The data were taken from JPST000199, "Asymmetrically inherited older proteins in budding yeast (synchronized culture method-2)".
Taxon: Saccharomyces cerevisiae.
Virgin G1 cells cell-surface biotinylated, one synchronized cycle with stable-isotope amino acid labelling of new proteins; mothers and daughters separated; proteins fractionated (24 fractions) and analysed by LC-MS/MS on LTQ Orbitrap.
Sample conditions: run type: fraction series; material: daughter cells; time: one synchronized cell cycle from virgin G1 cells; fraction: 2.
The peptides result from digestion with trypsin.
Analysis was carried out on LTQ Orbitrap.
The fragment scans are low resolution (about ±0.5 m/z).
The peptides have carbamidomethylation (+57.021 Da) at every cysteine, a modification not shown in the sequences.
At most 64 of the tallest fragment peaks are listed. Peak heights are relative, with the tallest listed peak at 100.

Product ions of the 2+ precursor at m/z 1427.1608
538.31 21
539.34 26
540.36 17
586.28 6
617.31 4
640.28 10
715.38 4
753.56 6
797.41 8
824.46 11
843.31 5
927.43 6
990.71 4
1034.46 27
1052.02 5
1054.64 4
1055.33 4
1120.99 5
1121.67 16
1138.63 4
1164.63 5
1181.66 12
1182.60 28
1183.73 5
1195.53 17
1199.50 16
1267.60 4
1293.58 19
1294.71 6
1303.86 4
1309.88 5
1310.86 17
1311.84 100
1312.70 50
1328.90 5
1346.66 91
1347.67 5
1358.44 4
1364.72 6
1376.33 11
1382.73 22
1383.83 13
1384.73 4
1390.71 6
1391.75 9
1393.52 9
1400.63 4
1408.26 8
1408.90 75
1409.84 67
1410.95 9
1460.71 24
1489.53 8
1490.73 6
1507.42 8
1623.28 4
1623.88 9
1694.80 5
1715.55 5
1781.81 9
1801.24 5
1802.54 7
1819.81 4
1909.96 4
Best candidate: QTPEPFDEQSAYNPQSPIAIDFGSSK - 99%
PTMs: none; Molecular formula: C126H185N31O45; Monoisotopic mass: 2852.3141 Da; Error: -2.5 ppm; Bonds covered: 12 of 25; Neutral mass: 2852.307 Da; Order not shown by the fragments: Q1-E4, P5-E8, P14-Q15, P17-I18, D21-K26
What each peak is: y6 at 640.28; y7 at 753.56; y8 at 824.46; y10 at 1034.46; y11 at 1121.67; y13 at 1346.66; y14 at 1460.71; y15 at 1623.88; y16 at 1694.80; y17 at 1781.81; y18 at 1909.96; y22++ at 1199.50; b12 at 1393.52; b16 at 1819.81; b7-H2O at 797.41; b8-NH3 at 927.43; b9-H2O at 1054.64; b9-NH3 at 1055.33; b12-NH3 at 1376.33; b13-H2O at 1489.53; y13 isotope at 1347.67